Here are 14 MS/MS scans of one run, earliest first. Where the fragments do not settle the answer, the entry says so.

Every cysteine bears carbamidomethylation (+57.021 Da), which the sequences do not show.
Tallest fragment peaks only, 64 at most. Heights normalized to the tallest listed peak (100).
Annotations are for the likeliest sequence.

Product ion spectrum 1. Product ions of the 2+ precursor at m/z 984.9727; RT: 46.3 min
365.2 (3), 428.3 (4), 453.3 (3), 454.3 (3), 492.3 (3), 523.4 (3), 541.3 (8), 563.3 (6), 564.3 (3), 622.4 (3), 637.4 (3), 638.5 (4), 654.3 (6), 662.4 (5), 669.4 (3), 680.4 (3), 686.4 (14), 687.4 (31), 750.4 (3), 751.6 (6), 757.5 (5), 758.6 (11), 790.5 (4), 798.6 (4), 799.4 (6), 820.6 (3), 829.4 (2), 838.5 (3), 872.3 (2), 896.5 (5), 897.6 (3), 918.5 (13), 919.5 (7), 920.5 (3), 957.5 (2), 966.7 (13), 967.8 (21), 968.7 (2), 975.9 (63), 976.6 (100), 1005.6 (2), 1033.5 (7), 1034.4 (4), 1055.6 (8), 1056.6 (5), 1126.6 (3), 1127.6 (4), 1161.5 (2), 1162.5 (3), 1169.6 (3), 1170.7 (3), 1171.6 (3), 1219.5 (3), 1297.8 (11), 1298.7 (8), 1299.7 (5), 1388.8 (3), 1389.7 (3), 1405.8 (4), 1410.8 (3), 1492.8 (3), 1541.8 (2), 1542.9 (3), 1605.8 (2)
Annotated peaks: 492.3 y3, 541.3 b5-17, 563.3 y4, 654.3 b6-17, 662.4 y5, 790.5 y6, 896.5 b9-17, 897.6 b9-17 iso1, 918.5 y8, 919.5 y8 iso1, 975.9 prec-18^2, 1033.5 b10-17, 1034.4 b10-17 iso1, 1055.6 y9, 1056.6 y9 iso1, 1126.6 y10, 1161.5 b12-17, 1297.8 y12, 1298.7 y12 iso1, 1388.8 b14-17, 1389.7 b14-17 iso1, 1405.8 b14, 1410.8 y13
Interpretation: QGGEWIGNAHGAQVAMWR via the M+1 peak
Match confidence: high
Bonds covered: 9 of 17; Order not fixed by the main ion series: Q1-W5, G7-N8, G11-A12, M16-R18

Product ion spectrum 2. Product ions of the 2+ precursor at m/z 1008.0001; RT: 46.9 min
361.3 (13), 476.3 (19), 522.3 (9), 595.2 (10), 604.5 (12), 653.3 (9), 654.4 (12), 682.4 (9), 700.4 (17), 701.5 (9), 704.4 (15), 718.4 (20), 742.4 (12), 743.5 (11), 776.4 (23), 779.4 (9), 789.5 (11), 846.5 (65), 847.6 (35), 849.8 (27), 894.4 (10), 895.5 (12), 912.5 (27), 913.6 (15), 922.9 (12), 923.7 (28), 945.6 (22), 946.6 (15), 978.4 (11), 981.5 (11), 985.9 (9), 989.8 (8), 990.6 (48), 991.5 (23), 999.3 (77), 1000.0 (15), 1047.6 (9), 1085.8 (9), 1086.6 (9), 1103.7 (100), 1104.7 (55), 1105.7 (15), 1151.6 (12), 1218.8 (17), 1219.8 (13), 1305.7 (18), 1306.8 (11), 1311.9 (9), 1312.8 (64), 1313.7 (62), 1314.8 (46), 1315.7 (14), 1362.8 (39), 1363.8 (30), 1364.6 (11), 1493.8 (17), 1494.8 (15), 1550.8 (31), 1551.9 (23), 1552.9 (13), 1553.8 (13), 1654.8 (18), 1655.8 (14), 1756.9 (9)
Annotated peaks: 361.3 y3, 476.3 y4, 522.3 b5, 604.5 y5, 653.3 b6, 682.4 a7, 700.4 y6-18, 718.4 y6, 779.4 b8-18, 789.5 y7, 846.5 y8, 847.6 y8 iso1, 894.4 b9-18, 912.5 b9, 913.6 b9 iso1, 945.6 y9, 946.6 y9 iso1, 999.3 prec-18^2, 1103.7 y11, 1104.7 y11 iso1, 1151.6 b12-18, 1218.8 y12, 1219.8 y12 iso1, 1305.7 y13, 1306.8 y13 iso1, 1362.8 y14, 1363.8 y14 iso1, 1493.8 y15, 1494.8 y15 iso1, 1550.8 y16, 1551.9 y16 iso1, 1654.8 b17, 1655.8 b17 iso1
Interpretation: AVFFGMGSDGTVGANKN[Deamidated]TIK
Match confidence: high
Bonds covered: 13 of 19; Order not fixed by the main ion series: A1-F4, G10-T11, T18-K20

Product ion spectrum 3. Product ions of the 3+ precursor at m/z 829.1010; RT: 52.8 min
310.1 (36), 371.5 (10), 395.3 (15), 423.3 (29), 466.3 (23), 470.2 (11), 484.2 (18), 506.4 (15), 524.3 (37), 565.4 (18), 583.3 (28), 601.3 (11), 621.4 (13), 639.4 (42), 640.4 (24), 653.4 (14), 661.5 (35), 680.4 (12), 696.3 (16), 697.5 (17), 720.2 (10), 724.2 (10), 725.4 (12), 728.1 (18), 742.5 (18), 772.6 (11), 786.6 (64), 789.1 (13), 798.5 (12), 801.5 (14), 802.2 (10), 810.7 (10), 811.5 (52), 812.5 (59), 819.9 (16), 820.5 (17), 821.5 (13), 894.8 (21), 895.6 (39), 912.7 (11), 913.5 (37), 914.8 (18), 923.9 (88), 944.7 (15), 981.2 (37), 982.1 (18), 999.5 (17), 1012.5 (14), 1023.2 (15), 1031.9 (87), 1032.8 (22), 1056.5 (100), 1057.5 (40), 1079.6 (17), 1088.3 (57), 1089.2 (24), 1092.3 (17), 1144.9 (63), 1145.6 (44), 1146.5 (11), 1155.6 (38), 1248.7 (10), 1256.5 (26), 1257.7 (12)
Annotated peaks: 310.1 b3, 395.3 a4, 423.3 b4, 506.4 b5-18, 524.3 b5, 621.4 b6-18, 639.4 b6, 696.3 b7, 728.1 b15-18^2, 742.5 y6, 786.6 b16^2, 789.1 y15^2, 894.8 y17^2, 913.5 y8, 923.9 y18^2, 981.2 y19^2, 1012.5 y9, 1031.9 y20^2, 1088.3 y21^2, 1144.9 y22^2, 1155.6 b23^2, 1248.7 b13
Interpretation: PVLLTDGPDAGLVSHVGNPNVEQR via the M+1 peak
Match confidence: fairly high
Bonds covered: 12 of 23; Source protein: Folate-binding protein YgfZ (H641_05525, U1GEU1); Organism: Cutibacterium granulosum; Order not fixed by the main ion series: P1-V2, P8-D9, A10-V13, S14-H15, G17-N18, P19-Q23

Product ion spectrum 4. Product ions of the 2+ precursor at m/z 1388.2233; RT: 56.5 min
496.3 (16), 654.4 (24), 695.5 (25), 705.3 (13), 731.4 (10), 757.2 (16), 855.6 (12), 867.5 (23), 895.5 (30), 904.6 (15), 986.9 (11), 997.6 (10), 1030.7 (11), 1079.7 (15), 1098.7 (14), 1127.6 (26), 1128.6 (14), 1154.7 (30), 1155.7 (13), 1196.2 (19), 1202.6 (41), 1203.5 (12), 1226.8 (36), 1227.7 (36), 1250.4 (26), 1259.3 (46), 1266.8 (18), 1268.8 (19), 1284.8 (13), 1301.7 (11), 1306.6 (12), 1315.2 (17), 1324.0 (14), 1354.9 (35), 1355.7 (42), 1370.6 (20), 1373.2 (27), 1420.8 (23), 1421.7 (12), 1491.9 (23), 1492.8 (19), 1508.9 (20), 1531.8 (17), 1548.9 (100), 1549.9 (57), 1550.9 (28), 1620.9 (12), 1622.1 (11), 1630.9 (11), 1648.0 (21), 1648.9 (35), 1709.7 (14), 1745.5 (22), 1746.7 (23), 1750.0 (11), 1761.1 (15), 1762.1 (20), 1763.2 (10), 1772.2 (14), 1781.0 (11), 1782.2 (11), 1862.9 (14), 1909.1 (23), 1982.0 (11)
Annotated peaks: 654.4 b6, 695.5 y6, 895.5 y8, 997.6 b9-18, 1079.7 y10-18, 1128.6 b10, 1154.7 y11, 1155.7 y11 iso1, 1202.6 y23^2, 1227.7 b11, 1266.8 b12-18, 1284.8 b12, 1354.9 y13, 1491.9 y14, 1492.8 y14 iso1, 1508.9 b14, 1531.8 y15-17, 1548.9 y15, 1549.9 y15 iso1, 1630.9 y16-17, 1648.0 y16, 1750.0 b17, 1761.1 y17, 1762.1 y17 iso1, 1982.0 b19
Interpretation: KENPGQN[Deamidated]VFLVGHSLGAMTVQSYGIK
Match confidence: low
Competing matches: KENPGQ[Deamidated]NVFLVGHSLGAMTVQSYGIK, very low; KEN[Deamidated]PGQNVFLVGHSLGAMTVQSYGIK, very low

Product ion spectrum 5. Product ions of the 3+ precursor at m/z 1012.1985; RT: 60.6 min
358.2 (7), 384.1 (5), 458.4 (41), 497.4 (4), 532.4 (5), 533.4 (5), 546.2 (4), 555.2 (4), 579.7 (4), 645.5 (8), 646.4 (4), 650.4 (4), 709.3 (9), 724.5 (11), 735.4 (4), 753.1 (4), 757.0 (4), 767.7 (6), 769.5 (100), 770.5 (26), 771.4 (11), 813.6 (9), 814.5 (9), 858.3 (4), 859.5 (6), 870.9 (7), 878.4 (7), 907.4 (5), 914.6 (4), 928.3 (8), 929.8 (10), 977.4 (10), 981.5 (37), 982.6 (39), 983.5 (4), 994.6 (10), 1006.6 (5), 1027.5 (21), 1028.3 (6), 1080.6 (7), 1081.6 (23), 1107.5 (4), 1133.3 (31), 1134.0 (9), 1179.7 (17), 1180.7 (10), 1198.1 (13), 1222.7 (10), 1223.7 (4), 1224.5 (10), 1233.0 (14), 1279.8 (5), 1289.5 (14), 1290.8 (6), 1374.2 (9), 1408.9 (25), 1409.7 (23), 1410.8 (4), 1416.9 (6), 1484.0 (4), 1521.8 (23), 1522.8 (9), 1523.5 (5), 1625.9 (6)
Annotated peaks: 358.2 b5, 757.0 y14^2, 769.5 y7, 813.6 y15^2, 870.9 y16^2, 878.4 b18^2, 907.4 b10, 928.3 b19^2, 981.5 y9, 982.6 y29^3, 1006.6 b11, 1027.5 b21^2, 1080.6 y10, 1107.5 b12, 1133.3 b23^2, 1179.7 y11, 1180.7 y11 iso1, 1222.7 b13, 1233.0 y23^2, 1289.5 y24^2, 1374.2 y26^2, 1521.8 b16, 1522.8 b16 iso1, 1625.9 y15
Interpretation: SGAAAVLAEHVTDADLPHVVVPDPQQGLAR via the M+1 peak
Match confidence: high
Bonds covered: 17 of 29; Source protein: UDP-N-acetylmuramoyl-tripeptide--D-alanyl-D-alanine ligase (H641_06528, U1EWT3); Organism: Cutibacterium granulosum; Order not fixed by the main ion series: G2-A4, A8-H10, P17-H18, P22-D23, P24-R30

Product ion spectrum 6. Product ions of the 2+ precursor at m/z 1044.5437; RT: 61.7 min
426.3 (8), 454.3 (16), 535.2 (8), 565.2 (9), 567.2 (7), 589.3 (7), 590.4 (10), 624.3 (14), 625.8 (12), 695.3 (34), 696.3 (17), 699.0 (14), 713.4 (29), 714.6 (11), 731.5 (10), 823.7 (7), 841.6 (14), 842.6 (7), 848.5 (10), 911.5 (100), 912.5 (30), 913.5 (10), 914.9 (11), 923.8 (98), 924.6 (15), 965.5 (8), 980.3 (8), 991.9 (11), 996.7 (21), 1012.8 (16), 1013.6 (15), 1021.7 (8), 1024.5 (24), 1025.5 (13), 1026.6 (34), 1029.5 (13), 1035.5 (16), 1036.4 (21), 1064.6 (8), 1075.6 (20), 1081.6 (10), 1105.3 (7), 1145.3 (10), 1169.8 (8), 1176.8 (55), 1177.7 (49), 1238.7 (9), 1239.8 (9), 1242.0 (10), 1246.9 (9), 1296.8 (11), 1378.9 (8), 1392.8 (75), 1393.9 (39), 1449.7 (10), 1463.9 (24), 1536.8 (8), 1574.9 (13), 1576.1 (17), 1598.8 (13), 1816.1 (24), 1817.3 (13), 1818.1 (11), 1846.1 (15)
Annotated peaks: 624.3 b6, 695.3 b7, 696.3 b7 iso1, 713.4 y6, 714.6 y6 iso1, 911.5 y8, 912.5 y8 iso1, 923.8 y18^2, 1024.5 y9, 1025.5 y9 iso1, 1176.8 b12, 1177.7 b12 iso1, 1238.7 y11, 1392.8 y13, 1393.9 y13 iso1, 1463.9 y14, 1816.1 b18, 1817.3 b18 iso1, 1846.1 y18
Interpretation: LQPGDIAPGTLLPTPDNDPR via the M+1 peak
Match confidence: fairly high
Bonds covered: 8 of 19; Source protein: DUF3027 domain-containing protein (H641_09014, U1GEB2); Organism: Cutibacterium granulosum; Order not fixed by the main ion series: L1-Q2, P3-I6, P8-G9, T10-L11, P13-T14, P15-D18, P19-R20

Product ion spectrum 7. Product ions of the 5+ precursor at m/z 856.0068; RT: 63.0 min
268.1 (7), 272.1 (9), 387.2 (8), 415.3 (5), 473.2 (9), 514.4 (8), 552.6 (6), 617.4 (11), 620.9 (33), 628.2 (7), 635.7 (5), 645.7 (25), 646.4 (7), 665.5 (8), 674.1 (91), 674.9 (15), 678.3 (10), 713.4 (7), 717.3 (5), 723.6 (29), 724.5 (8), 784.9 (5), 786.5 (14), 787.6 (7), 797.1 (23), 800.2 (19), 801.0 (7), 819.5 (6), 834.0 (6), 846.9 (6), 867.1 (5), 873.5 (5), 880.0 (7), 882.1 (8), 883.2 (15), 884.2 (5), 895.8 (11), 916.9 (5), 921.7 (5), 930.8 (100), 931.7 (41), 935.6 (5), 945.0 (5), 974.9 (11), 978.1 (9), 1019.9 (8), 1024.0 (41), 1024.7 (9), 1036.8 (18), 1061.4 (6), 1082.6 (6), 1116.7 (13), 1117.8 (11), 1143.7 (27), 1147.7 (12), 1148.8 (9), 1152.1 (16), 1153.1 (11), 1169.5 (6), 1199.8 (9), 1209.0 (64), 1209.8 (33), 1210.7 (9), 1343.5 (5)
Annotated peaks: 272.1 y2-17, 473.2 y8^2, 674.1 y13^2, 678.3 b13^2, 717.3 y6, 723.6 y14^2, 784.9 b15^2, 797.1 y15^2, 882.1 y17^2, 930.8 y18^2, 1152.1 b21^2, 1169.5 b12, 1199.8 b22-18^2, 1209.0 b22^2
Interpretation: IAPGAHFTM[Oxidation]GGLWVNYDHMSTIPGLFVGGEASNNYHGANR via the M+1 peak
Match confidence: low
Competing matches: IAPGAHFTM[Oxidation]GGLWVNYDHMSTIPGLFVGGEASNN[Deamidated]YHGANR, very low; IAPGAHFTM[Oxidation]GGLWVNYDHMSTIPGLFVGGEASN[Deamidated]NYHGANR, very low
Deamidation and a 13C precursor both add about 1 Da.

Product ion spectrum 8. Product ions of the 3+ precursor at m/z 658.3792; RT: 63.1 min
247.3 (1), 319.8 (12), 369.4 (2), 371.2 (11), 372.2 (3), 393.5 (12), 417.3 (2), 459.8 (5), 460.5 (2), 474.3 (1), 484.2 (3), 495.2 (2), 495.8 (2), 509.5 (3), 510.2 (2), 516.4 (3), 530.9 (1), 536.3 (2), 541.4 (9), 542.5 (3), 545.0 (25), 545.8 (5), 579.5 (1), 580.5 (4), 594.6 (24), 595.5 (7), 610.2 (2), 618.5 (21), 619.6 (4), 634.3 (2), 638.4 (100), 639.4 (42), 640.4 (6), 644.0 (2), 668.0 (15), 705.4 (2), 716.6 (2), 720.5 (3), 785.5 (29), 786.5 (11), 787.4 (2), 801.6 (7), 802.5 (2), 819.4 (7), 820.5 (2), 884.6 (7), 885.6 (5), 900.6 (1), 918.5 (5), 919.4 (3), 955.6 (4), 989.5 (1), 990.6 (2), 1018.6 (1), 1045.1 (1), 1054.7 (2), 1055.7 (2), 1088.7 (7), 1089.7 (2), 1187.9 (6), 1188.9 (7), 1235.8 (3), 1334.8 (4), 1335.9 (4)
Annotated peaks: 319.8 y6^2, 371.2 y3, 372.2 y3 iso1, 393.5 y7^2, 459.8 b9^2, 484.2 y4, 509.5 b10^2, 541.4 y5, 542.5 y5 iso1, 545.0 b11^2, 594.6 b12^2, 638.4 y6, 639.4 y6 iso1, 668.0 b13^2, 785.5 y7, 786.5 y7 iso1, 819.4 b8, 820.5 b8 iso1, 884.6 y8, 885.6 y8 iso1, 918.5 b9, 919.4 b9 iso1, 955.6 y9, 1054.7 y10, 1088.7 b11, 1089.7 b11 iso1, 1334.8 b13, 1335.9 b13 iso1
Interpretation: VPMSGHPLVVAVFPGIPVR via the M+1 peak
Match confidence: high
Bonds covered: 9 of 18; Source protein: Integral membrane protein (H641_02152, U1GME0); Organism: Cutibacterium granulosum; Order not fixed by the main ion series: V1-L8, P17-R19

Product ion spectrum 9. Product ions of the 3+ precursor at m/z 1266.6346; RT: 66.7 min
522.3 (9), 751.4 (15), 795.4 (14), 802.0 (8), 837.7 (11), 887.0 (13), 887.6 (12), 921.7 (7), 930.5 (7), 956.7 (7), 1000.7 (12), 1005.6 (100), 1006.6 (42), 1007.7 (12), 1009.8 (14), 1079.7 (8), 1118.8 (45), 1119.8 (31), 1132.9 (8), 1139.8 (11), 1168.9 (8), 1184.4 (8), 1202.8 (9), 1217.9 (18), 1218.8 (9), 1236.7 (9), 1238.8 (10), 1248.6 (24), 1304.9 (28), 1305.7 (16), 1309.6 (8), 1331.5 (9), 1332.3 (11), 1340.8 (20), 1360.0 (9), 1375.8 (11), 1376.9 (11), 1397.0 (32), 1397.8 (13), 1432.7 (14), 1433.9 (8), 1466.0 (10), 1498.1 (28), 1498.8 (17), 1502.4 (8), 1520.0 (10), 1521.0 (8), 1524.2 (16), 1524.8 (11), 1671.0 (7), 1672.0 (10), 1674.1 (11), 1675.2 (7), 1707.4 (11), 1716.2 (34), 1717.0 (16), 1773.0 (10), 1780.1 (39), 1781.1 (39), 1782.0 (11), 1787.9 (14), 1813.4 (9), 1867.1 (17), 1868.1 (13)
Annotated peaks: 522.3 y4, 751.4 b7, 795.4 y6, 802.0 b16^2, 837.7 b17^2, 887.0 b18^2, 921.7 b19-18^2, 930.5 b19^2, 1000.7 b21-18^2, 1005.6 y8, 1006.6 y8 iso1, 1009.8 b21^2, 1079.7 b11, 1118.8 y9, 1119.8 y9 iso1, 1139.8 b23^2, 1217.9 y10, 1218.8 y10 iso1, 1304.9 y11, 1305.7 y11 iso1, 1309.6 y25^2, 1360.0 y26^2, 1375.8 y12, 1376.9 y12 iso1, 1397.0 b29^2, 1432.7 b14, 1433.9 b14 iso1, 1520.0 y14, 1521.0 y14 iso1, 1524.2 y30^2, 1674.1 b34^2, 1716.2 y34^2, 1773.0 b18, 1780.1 y16, 1781.1 y16 iso1, 1867.1 y17, 1868.1 y17 iso1
Interpretation: TQHPTADGGTITHDGLAVSASPYGSASVLPISWAYIR via the M+1 peak
Match confidence: fairly high
Competing matches: TQ[Deamidated]HPTADGGTITHDGLAVSASPYGSASVLPISWAYIR, very low
Deamidation and a 13C precursor both add about 1 Da.
Bonds covered: 20 of 36; Order not fixed by the main ion series: T1-H3, P4-D7, G8-I11, H13-D14, G15-L16, P22-Y23, G24-S25, P30-I31, S32-W33, Y35-R37

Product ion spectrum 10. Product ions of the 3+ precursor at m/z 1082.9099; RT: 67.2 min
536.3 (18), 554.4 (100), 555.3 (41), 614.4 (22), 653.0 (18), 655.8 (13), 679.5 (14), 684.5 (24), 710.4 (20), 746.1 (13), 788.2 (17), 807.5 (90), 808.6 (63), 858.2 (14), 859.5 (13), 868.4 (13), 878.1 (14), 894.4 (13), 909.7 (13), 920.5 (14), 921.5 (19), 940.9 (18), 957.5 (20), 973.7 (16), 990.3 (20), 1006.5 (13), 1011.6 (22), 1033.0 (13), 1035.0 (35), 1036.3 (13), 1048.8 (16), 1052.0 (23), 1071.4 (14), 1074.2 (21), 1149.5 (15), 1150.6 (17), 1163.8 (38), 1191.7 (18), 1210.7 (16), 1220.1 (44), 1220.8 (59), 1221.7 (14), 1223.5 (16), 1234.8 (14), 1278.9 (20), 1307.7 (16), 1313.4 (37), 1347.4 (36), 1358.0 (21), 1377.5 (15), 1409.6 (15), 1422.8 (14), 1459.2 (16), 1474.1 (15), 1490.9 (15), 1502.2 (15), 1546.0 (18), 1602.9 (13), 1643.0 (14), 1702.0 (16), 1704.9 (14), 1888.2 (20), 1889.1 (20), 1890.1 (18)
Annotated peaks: 554.4 y6, 555.3 y6 iso1, 679.5 y14^2, 710.4 y8 or b12^2, 807.5 y9, 920.5 y10, 957.5 y28^3, 1006.5 y21^2, 1035.0 y11, 1048.8 b19^2, 1210.7 b22-18^2, 1220.1 b22^2, 1220.8 y13, 1221.7 y13 iso1, 1234.8 b10, 1278.9 y25^2, 1358.0 y14, 1602.9 b14, 1643.0 y17, 1702.0 b15, 1888.2 b17, 1889.1 b17 iso1
Interpretation: YLVSPERYPELAALVGEHADNLPGVPGVGPK via the M+2 peak
Match confidence: fairly high
Competing matches: YLVSPERYPELAALVGEHADN[Deamidated]LPGVPGVGPK via the M+1 peak, very low
Deamidation and a 13C precursor both add about 1 Da.
Bonds covered: 12 of 30; Source protein: DNA polymerase I (polA, U1FAR7); Organism: Cutibacterium granulosum; Order not fixed by the main ion series: Y1-V3, S4-E6, R7-E10, L11-L14, G16-E17, P23-V25, P26-K31

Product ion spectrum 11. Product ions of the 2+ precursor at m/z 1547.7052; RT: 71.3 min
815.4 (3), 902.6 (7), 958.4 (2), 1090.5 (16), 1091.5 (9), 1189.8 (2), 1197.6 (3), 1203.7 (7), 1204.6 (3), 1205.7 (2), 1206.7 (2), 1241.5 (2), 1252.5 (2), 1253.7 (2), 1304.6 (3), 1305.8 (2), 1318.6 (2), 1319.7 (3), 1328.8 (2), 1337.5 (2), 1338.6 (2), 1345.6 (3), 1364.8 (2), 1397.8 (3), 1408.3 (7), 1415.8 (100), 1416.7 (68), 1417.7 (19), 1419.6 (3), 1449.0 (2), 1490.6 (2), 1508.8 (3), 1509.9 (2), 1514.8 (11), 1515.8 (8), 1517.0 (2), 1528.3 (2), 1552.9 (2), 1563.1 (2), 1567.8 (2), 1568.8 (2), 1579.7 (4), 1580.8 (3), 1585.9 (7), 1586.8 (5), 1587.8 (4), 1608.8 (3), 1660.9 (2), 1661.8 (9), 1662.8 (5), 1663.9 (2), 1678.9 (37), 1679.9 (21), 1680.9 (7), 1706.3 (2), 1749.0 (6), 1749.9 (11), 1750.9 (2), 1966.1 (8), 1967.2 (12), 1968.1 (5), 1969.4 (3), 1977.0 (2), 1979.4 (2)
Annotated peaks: 815.4 y7, 902.6 y8, 1090.5 y10, 1091.5 y10 iso1, 1189.8 y21^2, 1203.7 y11, 1318.6 y12, 1328.8 b13-17, 1345.6 b13, 1397.8 y13-18, 1415.8 y13, 1416.7 y13 iso1, 1508.8 b14, 1509.9 b14 iso1, 1514.8 y14, 1515.8 y14 iso1, 1567.8 y15-18, 1579.7 b15, 1580.8 b15 iso1, 1585.9 y15, 1586.8 y15 iso1, 1660.9 b16-18, 1661.8 b16-17, 1662.8 b16-17 iso1, 1678.9 b16, 1679.9 b16 iso1, 1749.0 y16
Interpretation: MQDAGAAALECNIYAVPDIGMSGPEIEDR via the M+1 peak
Match confidence: fairly high
Bonds covered: 10 of 28; Source protein: Dihydroorotate dehydrogenase 2 (H641_03812, U1FC64); Organism: Cutibacterium granulosum; Order not fixed by the main ion series: M1-A8, L9-I13, G20-M21, G23-R29

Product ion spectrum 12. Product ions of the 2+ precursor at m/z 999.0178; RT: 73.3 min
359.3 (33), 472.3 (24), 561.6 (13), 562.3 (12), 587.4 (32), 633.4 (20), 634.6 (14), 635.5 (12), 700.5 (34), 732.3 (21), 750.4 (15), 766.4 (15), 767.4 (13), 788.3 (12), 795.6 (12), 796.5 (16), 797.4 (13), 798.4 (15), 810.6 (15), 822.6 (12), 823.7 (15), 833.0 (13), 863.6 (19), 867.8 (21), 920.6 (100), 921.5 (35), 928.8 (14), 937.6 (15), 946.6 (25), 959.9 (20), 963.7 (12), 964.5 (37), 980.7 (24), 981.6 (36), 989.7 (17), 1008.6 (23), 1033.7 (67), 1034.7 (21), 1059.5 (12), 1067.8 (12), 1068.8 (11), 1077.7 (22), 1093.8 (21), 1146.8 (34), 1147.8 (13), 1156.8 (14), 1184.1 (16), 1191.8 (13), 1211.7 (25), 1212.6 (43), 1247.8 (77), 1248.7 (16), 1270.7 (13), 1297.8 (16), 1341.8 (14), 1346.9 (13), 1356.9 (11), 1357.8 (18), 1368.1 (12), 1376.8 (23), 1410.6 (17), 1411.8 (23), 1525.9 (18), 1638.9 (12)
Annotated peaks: 359.3 y3, 472.3 y4, 587.4 y5, 633.4 b6-18, 700.5 y6, 732.3 b7-18, 750.4 b7, 863.6 y7, 920.6 y8, 921.5 y8 iso1, 946.6 b9-18, 964.5 b9, 1033.7 y9, 1034.7 y9 iso1, 1077.7 b10, 1146.8 y10, 1147.8 y10 iso1, 1247.8 y11, 1248.7 y11 iso1, 1297.8 b12, 1346.9 y12, 1525.9 b14, 1638.9 b15
Interpretation: YVTDN[Deamidated]GVTIIGYIDLPSR
Match confidence: fairly high
Bonds covered: 10 of 17; Order not fixed by the main ion series: Y1-G6, P16-R18

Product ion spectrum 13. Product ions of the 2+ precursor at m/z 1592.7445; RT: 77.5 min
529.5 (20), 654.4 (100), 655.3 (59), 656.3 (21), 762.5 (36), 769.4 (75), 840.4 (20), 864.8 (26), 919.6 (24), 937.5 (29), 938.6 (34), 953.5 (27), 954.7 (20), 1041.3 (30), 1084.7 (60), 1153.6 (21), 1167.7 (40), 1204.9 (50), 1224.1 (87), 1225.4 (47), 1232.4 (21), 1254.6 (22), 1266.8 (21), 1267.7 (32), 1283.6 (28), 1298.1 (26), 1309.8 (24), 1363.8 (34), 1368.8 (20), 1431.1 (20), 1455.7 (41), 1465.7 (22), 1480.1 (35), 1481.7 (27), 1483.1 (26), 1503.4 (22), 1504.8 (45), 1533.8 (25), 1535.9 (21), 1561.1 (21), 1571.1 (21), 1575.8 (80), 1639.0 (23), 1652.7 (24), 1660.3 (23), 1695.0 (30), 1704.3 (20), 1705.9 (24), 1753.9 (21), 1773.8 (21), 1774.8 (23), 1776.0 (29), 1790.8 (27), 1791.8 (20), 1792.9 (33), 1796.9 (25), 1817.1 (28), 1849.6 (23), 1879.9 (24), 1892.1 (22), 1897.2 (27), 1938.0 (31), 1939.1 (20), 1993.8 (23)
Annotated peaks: none
Interpretation: unidentified

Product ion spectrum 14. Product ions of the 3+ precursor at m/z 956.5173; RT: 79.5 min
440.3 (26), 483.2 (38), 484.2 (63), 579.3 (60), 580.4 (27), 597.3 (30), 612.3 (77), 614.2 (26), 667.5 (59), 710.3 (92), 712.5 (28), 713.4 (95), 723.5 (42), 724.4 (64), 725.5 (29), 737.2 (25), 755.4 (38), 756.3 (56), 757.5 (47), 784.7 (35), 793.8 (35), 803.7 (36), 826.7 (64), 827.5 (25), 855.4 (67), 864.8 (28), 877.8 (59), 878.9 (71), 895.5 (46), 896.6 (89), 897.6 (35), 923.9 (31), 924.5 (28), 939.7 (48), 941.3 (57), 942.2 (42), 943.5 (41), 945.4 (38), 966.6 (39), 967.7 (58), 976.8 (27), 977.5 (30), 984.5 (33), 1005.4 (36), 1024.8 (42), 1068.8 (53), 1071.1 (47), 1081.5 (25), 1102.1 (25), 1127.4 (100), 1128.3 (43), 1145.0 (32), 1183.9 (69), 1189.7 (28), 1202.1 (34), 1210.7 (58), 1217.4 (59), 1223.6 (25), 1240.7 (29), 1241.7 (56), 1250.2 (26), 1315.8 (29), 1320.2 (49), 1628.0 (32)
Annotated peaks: 440.3 y4-18, 612.3 y6, 614.2 b6, 713.4 y7, 826.7 y8, 827.5 y8 iso1, 877.8 y17^2, 939.7 y9, 1127.4 y22^2, 1183.9 y23^2, 1240.7 b25^2, 1320.2 y26^2, 1628.0 b17
Interpretation: QVSADLLDLSAVAADASHYLLTPGALVR via the M+1 peak
Match confidence: fairly high
Bonds covered: 10 of 27; Order not fixed by the main ion series: Q1-V2, S3-D5, L7-A11, V12-S17, H18-Y19, P23-A25, L26-R28

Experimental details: The sample is from Cutibacterium granulosum DSM 20700. Enzyme used for proteolysis: trypsin. MS/MS on Orbitrap Fusion Lumos, fragmentation by CID. The fragment scans are low resolution (about ±0.5 m/z).